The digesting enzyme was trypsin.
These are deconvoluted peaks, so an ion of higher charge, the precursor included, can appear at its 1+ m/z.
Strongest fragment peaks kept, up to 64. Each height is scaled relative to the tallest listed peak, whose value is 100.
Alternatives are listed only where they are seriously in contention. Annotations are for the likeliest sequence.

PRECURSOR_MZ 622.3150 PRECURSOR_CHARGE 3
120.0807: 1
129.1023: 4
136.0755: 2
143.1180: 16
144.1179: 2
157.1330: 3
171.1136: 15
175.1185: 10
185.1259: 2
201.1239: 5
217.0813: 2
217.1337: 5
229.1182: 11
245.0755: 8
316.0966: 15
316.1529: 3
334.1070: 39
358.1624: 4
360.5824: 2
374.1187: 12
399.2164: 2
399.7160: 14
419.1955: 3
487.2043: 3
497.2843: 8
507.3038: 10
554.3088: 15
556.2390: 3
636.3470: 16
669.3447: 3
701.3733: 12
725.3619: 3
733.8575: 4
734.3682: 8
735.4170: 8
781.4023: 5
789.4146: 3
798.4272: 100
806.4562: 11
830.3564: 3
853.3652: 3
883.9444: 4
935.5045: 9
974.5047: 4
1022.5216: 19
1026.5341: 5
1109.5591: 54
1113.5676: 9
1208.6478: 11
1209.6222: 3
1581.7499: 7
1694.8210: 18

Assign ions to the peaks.
| m/z | ion |
|---|---|
| 120.08 | imm(F) |
| 129.10 | y1-18 |
| 143.12 | a2 |
| 171.11 | b2 |
| 217.13 | y3-17^2+ |
| 316.15 | internal EVS |
| 358.16 | internal LDE |
| 374.12 | internal DEE |
| 399.22 | b4 |
| 487.20 | internal LDEE |
| 507.30 | y4 |
| 636.35 | y5 |
| 669.34 | y12^2+ |
| 733.86 | y13^2+ |
| 735.42 | y6 |
| 789.41 | y7-17 |
| 806.46 | y7 |
| 935.50 | y8 |
| 1022.52 | y9 |
| 1109.56 | y10 |
| 1208.65 | y11 |
| 1581.75 | y14 |
| 1694.82 | y15 |

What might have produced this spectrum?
{"VALDEEVSSEAVEGFRK": "near certain"}

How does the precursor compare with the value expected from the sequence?
By calculation the m/z is 622.3144, which means an error of +0.9 ppm.

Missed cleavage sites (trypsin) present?
No cut occurred after R16, so the count is 1.

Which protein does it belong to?
Myotubularin-related protein 5 isoform X1 (LOC113500310, A0A7E5W9H4, Trichoplusia ni), residues 980 to 996.